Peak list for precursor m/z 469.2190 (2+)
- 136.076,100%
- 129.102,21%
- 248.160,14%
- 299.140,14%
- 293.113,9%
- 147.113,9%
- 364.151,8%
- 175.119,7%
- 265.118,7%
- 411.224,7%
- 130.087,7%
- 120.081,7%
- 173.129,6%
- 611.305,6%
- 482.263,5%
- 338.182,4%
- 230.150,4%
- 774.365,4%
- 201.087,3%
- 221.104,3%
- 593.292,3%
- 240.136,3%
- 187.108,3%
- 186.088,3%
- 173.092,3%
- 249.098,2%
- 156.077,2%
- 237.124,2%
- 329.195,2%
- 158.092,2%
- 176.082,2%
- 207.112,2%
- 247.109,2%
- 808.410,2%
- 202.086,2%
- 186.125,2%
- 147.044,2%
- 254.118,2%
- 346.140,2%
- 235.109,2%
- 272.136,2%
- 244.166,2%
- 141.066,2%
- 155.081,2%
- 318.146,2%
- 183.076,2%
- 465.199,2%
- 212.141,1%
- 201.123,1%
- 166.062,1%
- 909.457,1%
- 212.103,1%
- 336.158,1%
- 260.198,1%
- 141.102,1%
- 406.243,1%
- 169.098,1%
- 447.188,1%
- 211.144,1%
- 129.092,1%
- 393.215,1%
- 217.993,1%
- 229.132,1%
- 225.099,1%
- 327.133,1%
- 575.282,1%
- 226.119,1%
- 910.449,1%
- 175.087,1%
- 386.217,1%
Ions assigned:
147.113 → y1
248.160 → y2
411.224 → y3
482.263 → y4
611.305 → y5
774.365 → y6
327.133 → b2
129.102 → y1-H2O
130.087 → y1-NH3
230.150 → y2-H2O
393.215 → y3-H2O
593.292 → y5-H2O
299.140 → a2
173.092 → int. EA-CO
183.076 → int. EA-H2O
201.087 → int. EA
207.112 → int. AY-CO
235.109 → int. AY
237.124 → int. YT-CO
247.109 → int. YT-H2O
265.118 → int. YT
293.113 → int. YE
318.146 → int. AYT-H2O
336.158 → int. AYT
346.140 → int. YEA-H2O
364.151 → int. YEA
465.199 → int. EAYT
136.076 → imm Y
ID: YYEAYTK (99%)
PTMs: none
Share of listed intensity explained: 74%
Backbone bonds with an ion: 6 of 6
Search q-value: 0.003
Residues whose order the peaks leave open: none

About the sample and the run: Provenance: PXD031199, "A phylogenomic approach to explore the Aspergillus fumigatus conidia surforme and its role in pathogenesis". Sample conditions: material: conidial surface peptides (trypsin shaving); medium: potato dextrose agar. The digestion used trypsin. Mass spectrometer: Q Exactive HF.